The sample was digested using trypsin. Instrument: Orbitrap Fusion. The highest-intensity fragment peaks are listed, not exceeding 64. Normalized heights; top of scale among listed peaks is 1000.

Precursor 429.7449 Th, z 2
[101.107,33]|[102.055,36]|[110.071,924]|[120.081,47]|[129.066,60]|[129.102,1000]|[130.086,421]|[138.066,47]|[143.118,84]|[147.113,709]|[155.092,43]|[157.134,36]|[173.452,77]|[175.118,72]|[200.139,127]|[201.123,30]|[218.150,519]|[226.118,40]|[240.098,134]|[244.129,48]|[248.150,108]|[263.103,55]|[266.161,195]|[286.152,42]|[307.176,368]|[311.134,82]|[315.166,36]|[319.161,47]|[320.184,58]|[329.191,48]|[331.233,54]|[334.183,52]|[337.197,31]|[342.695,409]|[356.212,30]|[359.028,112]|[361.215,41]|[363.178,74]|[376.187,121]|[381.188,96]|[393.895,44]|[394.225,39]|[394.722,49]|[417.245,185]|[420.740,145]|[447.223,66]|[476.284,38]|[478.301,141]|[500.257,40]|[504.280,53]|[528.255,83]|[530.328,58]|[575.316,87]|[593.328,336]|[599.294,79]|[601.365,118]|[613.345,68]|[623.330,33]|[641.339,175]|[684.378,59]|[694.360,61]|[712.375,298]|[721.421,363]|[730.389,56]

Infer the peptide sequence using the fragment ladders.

A neutral mass of 857.475 Da follows from the precursor at m/z 429.7449 with charge 2+.

y series, C-terminal residue first, counted from water plus a proton (19.018):
y1 147.113: +128.095 = K
y2 218.150: +71.037 = A
y3 331.233: +113.083 = L/I
y4 478.301: +147.068 = F
y5 593.328: +115.027 = D
y6 721.421: +128.093 = K
Subtracting the last y ion from MH+: 137.06 = H

b-ion ladder, read starting at the N-terminus, from a single proton (1.007):
b2 266.161: +265.154 = possibly H + K
b3 381.188: +115.027 = D
b4 528.255: +147.067 = F
b5 641.339: +113.084 = L/I
b6 712.375: +71.036 = A
End of the b ladder to MH+ - H2O: 128.10 = K

The spectrum is assigned to HKDFLAK, calculated mass 857.476 Da. The ladders do not distinguish L from I.

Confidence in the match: near certain
Annotation:
101.11: K immonium
110.07: H immonium
120.08: F immonium
129.10: y1-H2O
130.09: y1-NH3
147.11: y1
200.14: y2-H2O
201.12: y2-NH3
218.15: y2
244.13: internal KD
248.15: b2-H2O
263.10: internal DF
266.16: b2
331.23: y3
361.22: y6++
363.18: b3-H2O
376.19: internal DFL
381.19: b3
420.74: parent-H2O++
447.22: internal DFLA
478.30: y4
500.26: a4
504.28: internal KDFL
528.26: b4
575.32: y5-H2O
593.33: y5
613.35: a5
623.33: b5-H2O
641.34: b5
684.38: a6
694.36: b6-H2O
712.38: b6
721.42: y6